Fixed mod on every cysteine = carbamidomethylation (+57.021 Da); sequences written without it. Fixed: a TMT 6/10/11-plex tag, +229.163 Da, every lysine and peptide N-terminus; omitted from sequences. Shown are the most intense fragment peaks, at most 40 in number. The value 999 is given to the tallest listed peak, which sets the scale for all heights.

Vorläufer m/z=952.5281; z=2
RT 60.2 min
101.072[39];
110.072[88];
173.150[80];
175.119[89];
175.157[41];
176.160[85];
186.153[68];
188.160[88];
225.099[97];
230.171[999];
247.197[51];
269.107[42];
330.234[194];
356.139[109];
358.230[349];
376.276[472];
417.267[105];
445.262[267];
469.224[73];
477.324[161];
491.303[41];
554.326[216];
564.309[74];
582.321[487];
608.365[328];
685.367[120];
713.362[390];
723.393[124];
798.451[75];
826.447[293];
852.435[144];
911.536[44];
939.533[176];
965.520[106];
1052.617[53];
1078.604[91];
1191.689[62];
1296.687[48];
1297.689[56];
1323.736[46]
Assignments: y1 +K 376.276, y2 +T 477.324, y3 +M 608.365, y4 +D 723.393, y5 +E 852.435, y6 +I 965.520, y7 +L 1078.604, y8 +L 1191.689, b1 +Q 358.230, b2 +S 445.262, b3 +H 582.321, b4 +M 713.362, b5 +L 826.447, b6 +L 939.533, b7 +I 1052.617, b9 +ED 1296.687, b3-H2O 564.309, a1 330.234, a2 417.267, a3 554.326, a4 685.367, a5 798.451, a6 911.536, int(SH) 225.099, int(HM) 269.107, int(SHM) 356.139, int(SHML) 469.224, Q immonium 101.072, H immonium 110.072, whole tag 230.171, b9 M+1 1297.689
Rank 1: QSHMLLIEDMTK (confidence 0.99)
PTMs: only the fixed ones; Molecular formula: C77[13C]8H144N18[15N]2O24S2; Monoisotopic mass: 1903.0313 Da; Explained intensity: 91%; Bonds covered: 11 of 11; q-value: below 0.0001; Protein match: Titin (Ttn, A2ASS6); Protein positions: 2414-2425; Taxon: Mus musculus; Neutral mass: 1903.042 Da

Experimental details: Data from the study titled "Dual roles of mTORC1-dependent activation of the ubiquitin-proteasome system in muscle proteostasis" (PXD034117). Organism(s): Mus musculus. Sample details: material: skeletal muscle. The protease used was trypsin. Acquired on Q Exactive HF.